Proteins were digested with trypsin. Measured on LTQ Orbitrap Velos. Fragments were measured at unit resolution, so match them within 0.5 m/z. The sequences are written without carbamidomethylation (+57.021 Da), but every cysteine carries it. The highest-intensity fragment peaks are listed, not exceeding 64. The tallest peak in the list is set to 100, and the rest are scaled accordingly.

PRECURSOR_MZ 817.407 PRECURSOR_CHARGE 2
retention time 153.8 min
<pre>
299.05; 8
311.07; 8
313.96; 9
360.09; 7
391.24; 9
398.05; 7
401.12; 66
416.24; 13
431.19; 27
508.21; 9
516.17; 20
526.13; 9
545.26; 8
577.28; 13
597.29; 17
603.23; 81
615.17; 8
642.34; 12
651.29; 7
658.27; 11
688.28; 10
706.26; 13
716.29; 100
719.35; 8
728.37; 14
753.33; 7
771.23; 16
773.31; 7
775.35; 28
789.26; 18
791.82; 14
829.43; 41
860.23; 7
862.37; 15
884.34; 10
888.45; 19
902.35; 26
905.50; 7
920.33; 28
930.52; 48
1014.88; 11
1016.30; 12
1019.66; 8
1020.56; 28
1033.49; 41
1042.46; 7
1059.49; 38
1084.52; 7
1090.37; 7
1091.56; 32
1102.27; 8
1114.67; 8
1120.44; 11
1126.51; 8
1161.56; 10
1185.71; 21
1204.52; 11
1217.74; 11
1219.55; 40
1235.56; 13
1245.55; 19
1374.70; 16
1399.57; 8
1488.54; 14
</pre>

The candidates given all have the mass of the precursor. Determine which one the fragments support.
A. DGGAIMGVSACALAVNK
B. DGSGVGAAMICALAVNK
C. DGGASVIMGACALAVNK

Candidate B. How many b and y ions does each candidate match? 7 for A, 11 for B and 6 for C.

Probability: 0.98
Assigned peaks: b4-H2O 299.05 | y3 360.09 | b5-H2O 398.05 | b5 416.24 | y4 431.19 | a7 516.17 | b7-H2O 526.13 | y6-H2O or b8-H2O 597.29 | b9-H2O 728.37 | y7 775.35 | y8 888.45 | y9 1019.66 | b12 1090.37 | y11 1161.56 | y14 1374.70